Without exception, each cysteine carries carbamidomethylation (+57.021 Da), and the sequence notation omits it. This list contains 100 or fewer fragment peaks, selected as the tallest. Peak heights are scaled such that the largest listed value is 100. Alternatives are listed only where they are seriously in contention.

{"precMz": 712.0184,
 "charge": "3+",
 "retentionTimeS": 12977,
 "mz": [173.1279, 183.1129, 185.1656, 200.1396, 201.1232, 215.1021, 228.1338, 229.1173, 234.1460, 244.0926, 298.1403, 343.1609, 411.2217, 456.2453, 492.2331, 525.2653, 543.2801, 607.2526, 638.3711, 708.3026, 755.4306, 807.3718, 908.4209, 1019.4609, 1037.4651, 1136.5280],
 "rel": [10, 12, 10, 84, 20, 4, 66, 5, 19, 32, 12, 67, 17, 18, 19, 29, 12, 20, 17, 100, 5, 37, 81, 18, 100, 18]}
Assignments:
234.1460  y2 +SK
492.2331  y4 +EE
607.2526  y5 +D
708.3026  y6 +T
807.3718  y7 +V
908.4209  y8 +T
1037.4651  y9 +E
1136.5280  y10 +V
228.1338  b2 +NL
343.1609  b3 +D
456.2453  b4 +L
543.2801  b5 +S
755.4306  b7 +IV
1019.4609  y9-H2O
525.2653  b5-H2O
200.1396  a2
173.1279  LS-CO internal
183.1129  LS-H2O internal
201.1232  LS internal
215.1021  VD internal
229.1173  LD internal
244.0926  DQ internal
Rank 1: NLDLSIVDQVETVTDEESK
Estimated probability: 99%
Modified residues: none; Formula: C89H148N22O38; Calculated mass: 2133.0325 Da; Precursor error: +0.4 ppm; Bond coverage: 13 of 18; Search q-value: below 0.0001; Protein's organism: Pseudomonas putida; Precursor neutral mass: 2133.033 Da; Stretches of unproven order: N1-L2, I6-V7, D8-Q9, S18-K19

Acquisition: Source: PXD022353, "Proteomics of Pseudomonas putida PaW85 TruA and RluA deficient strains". Derived from Pseudomonas putida KT2440. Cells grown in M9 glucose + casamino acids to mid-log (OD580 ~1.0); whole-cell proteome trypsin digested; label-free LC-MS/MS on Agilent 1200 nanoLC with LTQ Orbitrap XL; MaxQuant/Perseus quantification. Sample details: strain: PaW85 (KT2440 isogenic); material: whole cells; genotype: wild type; medium: M9 glucose + casamino acids; time: mid-log phase. The digest was prepared with trypsin. Source instrument: LTQ Orbitrap XL.